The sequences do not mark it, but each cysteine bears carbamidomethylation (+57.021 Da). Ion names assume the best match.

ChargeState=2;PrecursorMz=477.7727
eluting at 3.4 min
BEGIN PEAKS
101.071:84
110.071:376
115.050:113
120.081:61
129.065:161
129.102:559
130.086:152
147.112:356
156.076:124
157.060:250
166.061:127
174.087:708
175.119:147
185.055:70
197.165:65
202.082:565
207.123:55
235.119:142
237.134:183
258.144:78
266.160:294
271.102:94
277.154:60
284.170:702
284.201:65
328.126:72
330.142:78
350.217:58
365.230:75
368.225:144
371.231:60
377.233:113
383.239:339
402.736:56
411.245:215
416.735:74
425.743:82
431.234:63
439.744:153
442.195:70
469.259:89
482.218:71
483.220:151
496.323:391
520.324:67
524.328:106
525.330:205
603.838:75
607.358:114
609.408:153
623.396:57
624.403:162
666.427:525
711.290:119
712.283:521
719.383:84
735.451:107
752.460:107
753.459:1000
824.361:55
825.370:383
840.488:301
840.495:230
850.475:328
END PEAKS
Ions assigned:
147.112: y1
284.170: y2
383.239: y3
496.323: y4
609.408: y5
666.427: y6
753.459: y7
377.233: y7 2+
840.495: y8
202.082: b2
129.102: y1-H2O
130.086: y1-NH3
266.160: y2-H2O
365.230: y3-H2O
735.451: y7-H2O
368.225: y7-H2O 2+
185.055: b2-NH3
271.102: b3-H2O
328.126: b4-H2O
442.195: b5-NH3
174.087: a2
469.259: prec-NH3 2+
237.134: internal VH
258.144: internal SGL
350.217: internal IVH
110.071: imm. H
Best hit: NSSGLIVHK
ID confidence: 99%
Formula: C41H71N13O13 | Precursor mass error: +1.5 ppm | Precursor neutral mass: 953.531 Da | Residues whose order the peaks leave open: none

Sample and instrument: The protein sample was treated with trypsin for digestion. Mass spectrometer used: Orbitrap Fusion Lumos.